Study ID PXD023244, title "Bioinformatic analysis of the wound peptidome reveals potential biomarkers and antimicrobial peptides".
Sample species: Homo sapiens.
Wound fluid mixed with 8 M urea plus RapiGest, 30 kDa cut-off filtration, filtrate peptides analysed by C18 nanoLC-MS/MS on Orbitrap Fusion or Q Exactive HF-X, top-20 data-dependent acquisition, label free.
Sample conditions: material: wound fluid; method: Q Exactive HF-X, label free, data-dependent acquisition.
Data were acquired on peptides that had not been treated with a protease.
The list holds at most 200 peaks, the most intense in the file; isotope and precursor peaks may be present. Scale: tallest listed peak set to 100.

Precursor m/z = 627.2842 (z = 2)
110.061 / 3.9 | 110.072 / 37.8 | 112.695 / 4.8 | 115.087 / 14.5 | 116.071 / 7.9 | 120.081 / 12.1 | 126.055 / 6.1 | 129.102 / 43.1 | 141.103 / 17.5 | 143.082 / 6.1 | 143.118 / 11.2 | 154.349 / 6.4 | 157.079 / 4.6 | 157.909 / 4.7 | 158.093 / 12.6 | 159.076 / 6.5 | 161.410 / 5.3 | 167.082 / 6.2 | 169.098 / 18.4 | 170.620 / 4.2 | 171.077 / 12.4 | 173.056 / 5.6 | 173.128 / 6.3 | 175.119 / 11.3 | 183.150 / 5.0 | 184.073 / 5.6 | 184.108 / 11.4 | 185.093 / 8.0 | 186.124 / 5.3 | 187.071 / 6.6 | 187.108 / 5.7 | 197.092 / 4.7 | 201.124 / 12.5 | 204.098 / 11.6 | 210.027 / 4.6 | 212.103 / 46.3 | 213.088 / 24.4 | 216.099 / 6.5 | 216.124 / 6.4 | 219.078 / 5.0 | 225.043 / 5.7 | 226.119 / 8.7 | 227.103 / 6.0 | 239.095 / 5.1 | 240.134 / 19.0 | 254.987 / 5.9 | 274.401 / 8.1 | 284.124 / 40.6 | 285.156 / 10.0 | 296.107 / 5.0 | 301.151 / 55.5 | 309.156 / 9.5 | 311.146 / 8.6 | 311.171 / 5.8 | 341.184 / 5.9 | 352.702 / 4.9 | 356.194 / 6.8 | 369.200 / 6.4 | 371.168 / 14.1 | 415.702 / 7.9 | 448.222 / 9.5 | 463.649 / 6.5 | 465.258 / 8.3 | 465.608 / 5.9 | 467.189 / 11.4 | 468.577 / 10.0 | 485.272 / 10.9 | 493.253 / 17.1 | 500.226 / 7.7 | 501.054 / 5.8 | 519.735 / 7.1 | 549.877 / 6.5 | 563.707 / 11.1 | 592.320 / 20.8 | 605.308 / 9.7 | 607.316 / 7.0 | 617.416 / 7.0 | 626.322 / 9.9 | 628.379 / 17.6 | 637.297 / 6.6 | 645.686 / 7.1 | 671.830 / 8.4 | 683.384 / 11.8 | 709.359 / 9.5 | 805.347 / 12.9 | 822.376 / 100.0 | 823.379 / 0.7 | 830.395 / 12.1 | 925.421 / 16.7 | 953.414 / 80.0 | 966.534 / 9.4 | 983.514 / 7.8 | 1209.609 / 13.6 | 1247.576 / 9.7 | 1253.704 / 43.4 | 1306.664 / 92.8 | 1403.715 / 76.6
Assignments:
immonium H: 110.072
a(2): 158.093
y(2)-NH3: 187.071
y(2): 204.098
y(3)-NH3: 284.124
b(3): 285.156
y(3): 301.151
b(4): 356.194
a(5): 465.258
HVDD internal: 467.189
b(5): 493.253
b(6): 592.320
b(8)-NH3: 805.347
b(8): 822.376
b(8) M+1: 823.379
a(9): 925.421
b(9): 953.414
What it could be:
1. NAVAHVDDMPNA | 99%
Mods: none
Elemental formula: C51H80N16O19S
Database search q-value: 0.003
Protein match: Hemoglobin subunit alpha (HBA1, P69905)
Position in protein: 69-80
Protein's organism: Homo sapiens
Neutral mass: 1252.554 Da
Order not shown by the fragments: N1-V3, N11-A12